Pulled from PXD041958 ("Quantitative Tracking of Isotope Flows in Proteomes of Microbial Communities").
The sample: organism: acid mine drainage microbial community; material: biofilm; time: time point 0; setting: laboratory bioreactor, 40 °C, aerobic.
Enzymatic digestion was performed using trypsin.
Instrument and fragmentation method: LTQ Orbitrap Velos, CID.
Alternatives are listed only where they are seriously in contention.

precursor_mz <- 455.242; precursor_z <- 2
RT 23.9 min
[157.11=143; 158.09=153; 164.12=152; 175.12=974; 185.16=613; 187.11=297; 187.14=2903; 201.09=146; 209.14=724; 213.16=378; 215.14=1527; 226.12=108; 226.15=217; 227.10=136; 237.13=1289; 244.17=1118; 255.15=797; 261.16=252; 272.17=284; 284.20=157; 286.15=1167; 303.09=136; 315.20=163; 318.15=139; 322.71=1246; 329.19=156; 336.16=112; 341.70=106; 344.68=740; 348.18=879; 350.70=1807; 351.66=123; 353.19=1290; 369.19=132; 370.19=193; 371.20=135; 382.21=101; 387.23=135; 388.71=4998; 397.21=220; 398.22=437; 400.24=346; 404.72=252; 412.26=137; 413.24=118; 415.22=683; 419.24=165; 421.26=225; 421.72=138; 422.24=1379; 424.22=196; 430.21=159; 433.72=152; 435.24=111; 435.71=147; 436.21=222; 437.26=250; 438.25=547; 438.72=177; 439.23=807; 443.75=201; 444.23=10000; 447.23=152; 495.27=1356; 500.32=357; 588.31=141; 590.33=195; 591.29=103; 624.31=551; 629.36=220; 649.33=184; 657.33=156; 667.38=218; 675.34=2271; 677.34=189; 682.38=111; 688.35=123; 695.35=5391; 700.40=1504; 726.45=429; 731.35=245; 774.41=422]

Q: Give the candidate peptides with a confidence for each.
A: TLAEPHGGK
Confidence: 0.99

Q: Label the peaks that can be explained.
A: 695.35 = y7, 187.14 = a2, 215.14 = b2, 495.27 = y5, 348.18 = y7++, 415.22 = b4, 624.31 = y6, 398.22 = y4, 187.11 = y2-NH3, 261.16 = y3, 404.72 = y8++, 397.21 = b4-H2O, 677.34 = y7-H2O, 649.33 = b6

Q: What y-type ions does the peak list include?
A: y3, y4, y5, y6, y7 and y8.

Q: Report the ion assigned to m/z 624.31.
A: You are looking at y6 at m/z 624.31, which corresponds to the last 6 residues (EPHGGK), charge 1+.

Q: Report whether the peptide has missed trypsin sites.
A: Missed sites: 0.

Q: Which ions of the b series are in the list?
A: b2, b4 and b6.